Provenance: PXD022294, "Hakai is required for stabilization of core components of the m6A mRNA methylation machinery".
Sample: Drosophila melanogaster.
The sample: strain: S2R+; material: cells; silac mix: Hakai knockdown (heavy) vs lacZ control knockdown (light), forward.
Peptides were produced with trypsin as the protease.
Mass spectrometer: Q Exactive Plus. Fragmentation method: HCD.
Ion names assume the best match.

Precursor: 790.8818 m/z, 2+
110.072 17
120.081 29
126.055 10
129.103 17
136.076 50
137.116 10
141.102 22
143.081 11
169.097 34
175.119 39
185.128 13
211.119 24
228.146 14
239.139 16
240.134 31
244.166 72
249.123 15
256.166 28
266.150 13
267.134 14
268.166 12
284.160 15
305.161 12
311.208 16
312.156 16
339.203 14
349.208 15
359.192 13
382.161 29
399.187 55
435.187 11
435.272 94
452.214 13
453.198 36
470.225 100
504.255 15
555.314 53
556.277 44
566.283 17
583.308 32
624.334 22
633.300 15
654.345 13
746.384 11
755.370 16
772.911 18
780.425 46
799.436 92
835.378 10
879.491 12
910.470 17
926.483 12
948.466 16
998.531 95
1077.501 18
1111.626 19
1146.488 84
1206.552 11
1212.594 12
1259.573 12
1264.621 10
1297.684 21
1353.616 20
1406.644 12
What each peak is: y1 at 175.119, y3 at 435.272, y6 at 835.378, y7 at 948.466, y8 at 1077.501, y9 at 1206.552, y10 at 1353.616, b2 at 228.146, b4 at 504.255, b5 at 633.300, b6 at 746.384, b9 at 1146.488, b10 at 1259.573, b11 at 1406.644, y2-NH3 at 305.161, b2-NH3 at 211.119, immonium F at 120.081
Rank 1: ARFEELC(nem)GDLFR [near certain, 99%]
Monoisotopic mass: 1579.7453 Da | Precursor error: +2.4 ppm | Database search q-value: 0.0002 | From protein: Heat shock protein 68 (Hsp68, O97125) | Organism: Drosophila melanogaster | Observed mass: 1579.749 Da